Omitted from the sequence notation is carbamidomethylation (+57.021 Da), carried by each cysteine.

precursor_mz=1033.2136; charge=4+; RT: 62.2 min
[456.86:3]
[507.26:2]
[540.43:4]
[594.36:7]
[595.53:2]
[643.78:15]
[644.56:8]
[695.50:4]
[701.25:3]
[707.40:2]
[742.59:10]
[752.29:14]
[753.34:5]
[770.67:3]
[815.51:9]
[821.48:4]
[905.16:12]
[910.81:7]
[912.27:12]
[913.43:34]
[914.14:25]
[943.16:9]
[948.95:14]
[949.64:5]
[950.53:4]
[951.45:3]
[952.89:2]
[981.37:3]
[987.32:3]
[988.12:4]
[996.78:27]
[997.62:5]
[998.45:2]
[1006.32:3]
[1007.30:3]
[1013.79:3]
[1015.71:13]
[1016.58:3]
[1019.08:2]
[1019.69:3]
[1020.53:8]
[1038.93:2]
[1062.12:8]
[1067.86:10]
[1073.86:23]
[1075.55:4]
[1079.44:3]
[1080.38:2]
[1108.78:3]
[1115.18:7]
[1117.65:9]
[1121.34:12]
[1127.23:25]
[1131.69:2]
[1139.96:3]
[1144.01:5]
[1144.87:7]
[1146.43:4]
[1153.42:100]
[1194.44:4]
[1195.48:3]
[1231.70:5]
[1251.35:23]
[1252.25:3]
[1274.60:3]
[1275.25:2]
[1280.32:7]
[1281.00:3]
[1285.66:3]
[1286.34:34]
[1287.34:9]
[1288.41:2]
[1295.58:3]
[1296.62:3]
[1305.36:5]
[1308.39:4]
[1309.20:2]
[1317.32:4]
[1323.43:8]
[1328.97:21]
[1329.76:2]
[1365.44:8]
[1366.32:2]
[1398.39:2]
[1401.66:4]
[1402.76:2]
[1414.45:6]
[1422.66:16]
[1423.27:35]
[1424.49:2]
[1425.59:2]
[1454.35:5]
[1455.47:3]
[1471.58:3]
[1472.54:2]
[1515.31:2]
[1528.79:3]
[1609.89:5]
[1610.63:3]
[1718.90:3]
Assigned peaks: 752.29 y7; 912.27 y8 +C; 1286.34 y11 +PNY; 643.78 y11++; 815.51 y14++ +NND; 913.43 y16++ +PV; 1610.63 y31++; 1117.65 b23++; 1153.42 b24++ +A; 1251.35 b26++ +PV; 1079.44 b11-NH3; 948.95 y17++ or b29+++; 1422.66 b29++ or b14-NH3; 753.34 y7 iso1; 1080.38 b11-NH3 iso1; 1287.34 y11 iso1
Top hit: LNSEGRPVGDATELHVGGNGDGTAPVNNDPNYCGPCYGAK
Estimated confidence: very strong, 98%
Modified residues: only the fixed ones
Matched intensity: 38%
Bond coverage: 7 of 39
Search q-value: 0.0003
Protein: ER-derived vesicles protein ERV46 (ERV46, P39727)
Organism: Saccharomyces cerevisiae
Measured neutral mass: 4128.825 Da

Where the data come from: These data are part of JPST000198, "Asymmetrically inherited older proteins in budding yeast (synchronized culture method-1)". The material is from Saccharomyces cerevisiae. Recorded for this sample: material: daughter cells; treatment: alpha-factor synchronization; time: one cell cycle after G1 release; fraction: fraction 3. The protein sample was treated with trypsin for digestion. The spectra were recorded on LTQ Orbitrap. The fragment scans are low resolution (about ±0.5 m/z).